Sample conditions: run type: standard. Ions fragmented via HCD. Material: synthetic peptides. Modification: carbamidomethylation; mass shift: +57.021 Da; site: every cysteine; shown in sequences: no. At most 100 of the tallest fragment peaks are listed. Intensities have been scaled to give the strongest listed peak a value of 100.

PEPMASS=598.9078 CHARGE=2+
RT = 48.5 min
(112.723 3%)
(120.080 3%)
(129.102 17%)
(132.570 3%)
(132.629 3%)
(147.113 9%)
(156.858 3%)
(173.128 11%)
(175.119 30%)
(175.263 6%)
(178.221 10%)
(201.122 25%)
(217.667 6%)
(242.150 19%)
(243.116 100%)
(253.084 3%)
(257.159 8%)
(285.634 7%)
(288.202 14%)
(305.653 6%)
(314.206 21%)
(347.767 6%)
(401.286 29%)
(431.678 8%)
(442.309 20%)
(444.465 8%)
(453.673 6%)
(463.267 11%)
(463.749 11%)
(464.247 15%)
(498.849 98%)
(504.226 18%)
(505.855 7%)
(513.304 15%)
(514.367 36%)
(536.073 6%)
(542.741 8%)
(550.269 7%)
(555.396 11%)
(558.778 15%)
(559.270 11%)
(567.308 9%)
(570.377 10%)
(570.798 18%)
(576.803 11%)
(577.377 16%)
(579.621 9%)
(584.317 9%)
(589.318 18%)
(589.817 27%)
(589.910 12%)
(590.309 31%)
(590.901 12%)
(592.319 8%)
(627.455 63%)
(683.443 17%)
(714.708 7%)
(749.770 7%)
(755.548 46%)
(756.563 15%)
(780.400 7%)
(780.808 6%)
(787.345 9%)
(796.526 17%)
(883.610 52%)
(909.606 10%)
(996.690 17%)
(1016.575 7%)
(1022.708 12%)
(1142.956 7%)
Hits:
1. SLIQKLILLR (confidence 99%)
Modifications: none; Formula: C56H105N15O13; Precursor mass error: -0.5 ppm; Measured neutral mass: 1195.801 Da
Annotated peaks: 173.128 is a2, 175.119 is y1, 201.122 is b2, 242.150 is internal IQ, 257.159 is internal QK, 288.202 is y2, 314.206 is b3, 401.286 is y3, 442.309 is y7^2, 498.849 is y8^2, 514.367 is y4, 555.396 is y9^2, 589.910 is prec-H2O^2, 627.455 is y5, 683.443 is b6, 755.548 is y6, 796.526 is b7, 883.610 is y7, 909.606 is b8, 996.690 is y8, 1022.708 is b9